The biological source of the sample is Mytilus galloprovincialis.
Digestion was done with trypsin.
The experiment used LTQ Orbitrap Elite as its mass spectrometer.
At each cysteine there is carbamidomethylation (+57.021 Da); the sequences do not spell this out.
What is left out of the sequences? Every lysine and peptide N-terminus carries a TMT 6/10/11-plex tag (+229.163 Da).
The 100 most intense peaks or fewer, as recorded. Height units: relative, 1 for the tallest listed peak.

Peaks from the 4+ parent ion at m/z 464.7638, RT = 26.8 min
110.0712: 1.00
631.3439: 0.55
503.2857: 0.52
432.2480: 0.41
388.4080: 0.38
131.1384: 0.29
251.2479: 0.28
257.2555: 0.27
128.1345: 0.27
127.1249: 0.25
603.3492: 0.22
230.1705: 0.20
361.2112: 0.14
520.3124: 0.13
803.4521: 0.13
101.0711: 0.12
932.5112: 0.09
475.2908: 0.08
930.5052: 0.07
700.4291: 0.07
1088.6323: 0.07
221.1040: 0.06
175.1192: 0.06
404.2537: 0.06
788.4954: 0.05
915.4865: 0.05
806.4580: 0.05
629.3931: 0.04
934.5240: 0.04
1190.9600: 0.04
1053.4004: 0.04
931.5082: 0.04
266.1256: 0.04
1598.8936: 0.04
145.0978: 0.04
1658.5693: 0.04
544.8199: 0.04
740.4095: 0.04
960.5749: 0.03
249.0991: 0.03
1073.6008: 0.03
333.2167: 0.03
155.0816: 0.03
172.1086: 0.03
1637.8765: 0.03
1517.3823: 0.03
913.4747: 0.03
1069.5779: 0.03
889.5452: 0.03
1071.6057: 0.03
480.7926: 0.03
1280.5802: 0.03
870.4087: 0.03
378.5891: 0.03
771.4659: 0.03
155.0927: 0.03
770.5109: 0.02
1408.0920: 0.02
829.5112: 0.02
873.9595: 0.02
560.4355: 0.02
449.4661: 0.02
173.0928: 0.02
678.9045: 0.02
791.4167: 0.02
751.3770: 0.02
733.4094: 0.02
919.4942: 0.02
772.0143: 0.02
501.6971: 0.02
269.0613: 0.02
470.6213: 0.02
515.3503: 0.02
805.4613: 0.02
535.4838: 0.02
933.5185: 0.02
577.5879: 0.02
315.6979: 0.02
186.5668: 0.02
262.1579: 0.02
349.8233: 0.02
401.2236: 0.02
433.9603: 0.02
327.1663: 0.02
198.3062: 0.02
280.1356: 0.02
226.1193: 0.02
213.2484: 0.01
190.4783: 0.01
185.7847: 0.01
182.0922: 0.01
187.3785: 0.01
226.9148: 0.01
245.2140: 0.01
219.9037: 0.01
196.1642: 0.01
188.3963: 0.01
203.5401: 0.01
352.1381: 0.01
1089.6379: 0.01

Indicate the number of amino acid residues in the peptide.
It has 13 residues.

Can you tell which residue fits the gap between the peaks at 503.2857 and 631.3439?
Gap 128.0582: glutamine (Q), residue mass 128.0586.

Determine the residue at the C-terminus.
Arginine, i.e. R.

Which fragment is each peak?
175.12 → y1
788.50 → y5
889.55 → y6
960.57 → y7
480.79 → y7^2+
1088.63 → y8
544.82 → y8^2+
361.21 → b1
432.25 → b2
503.29 → b3
631.34 → b4
515.35 → y2-17
629.39 → y3-17
700.43 → y4-17
771.47 → y5-17
1071.61 → y8-17
751.38 → b5-17
333.22 → a1
404.25 → a2
475.29 → a3
603.35 → a4
145.10 → int(AT-28)
155.08 → int(AT-18)
173.09 → int(AT)
266.13 → int(QH)
101.07 → Q immonium
110.07 → H immonium
230.17 → intact tag
127.12 → tag reporter
128.13 → tag reporter
131.14 → tag reporter
1089.64 → y8 isotope

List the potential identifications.
MAAQHQATAANKR
Probability correct: 99%
Other possibilities: none

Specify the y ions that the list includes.
y1, y5, y6, y7 and y8.

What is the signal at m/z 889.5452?
Peak at m/z 889.5452, assigned y6: the last 6 residues (TAANKR), charge 1+.

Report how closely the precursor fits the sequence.
The calculated value is m/z 464.7636, and the resulting error is +0.5 ppm.

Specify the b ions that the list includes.
b1, b2, b3 and b4.